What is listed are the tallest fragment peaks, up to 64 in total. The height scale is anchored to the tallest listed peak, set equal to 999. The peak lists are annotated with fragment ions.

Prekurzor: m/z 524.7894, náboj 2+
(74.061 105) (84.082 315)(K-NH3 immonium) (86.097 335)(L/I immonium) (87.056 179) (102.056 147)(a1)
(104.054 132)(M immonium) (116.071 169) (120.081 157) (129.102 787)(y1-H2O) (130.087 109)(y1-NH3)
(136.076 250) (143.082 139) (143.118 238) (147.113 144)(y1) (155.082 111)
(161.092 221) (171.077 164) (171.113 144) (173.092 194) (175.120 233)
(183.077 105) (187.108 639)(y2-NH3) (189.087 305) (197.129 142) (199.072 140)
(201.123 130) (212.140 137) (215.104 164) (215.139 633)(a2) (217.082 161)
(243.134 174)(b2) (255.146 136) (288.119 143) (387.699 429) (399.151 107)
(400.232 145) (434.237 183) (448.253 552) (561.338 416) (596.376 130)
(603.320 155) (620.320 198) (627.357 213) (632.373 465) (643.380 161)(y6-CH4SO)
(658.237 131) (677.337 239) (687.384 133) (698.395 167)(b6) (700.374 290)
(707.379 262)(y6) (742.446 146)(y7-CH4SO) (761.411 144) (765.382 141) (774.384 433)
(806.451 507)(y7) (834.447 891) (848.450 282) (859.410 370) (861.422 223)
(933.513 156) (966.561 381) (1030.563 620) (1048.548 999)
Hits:
1) EIVDKIM[+15.9949]GK (highly likely)
Modified residues: oxidation on M7; Error: +0.8 ppm; Matched intensity: 27%; Backbone bonds with an ion: 4 of 8; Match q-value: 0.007; Taxon: Homo sapiens; Precursor neutral mass: 1047.564 Da

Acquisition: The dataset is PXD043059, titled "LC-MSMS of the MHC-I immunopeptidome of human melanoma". Origin (species): Homo sapiens. Sample details: extract: MHC class I immunoprecipitated peptides. The peptides were measured without protease digestion. For these measurements the instrument was orbitrap.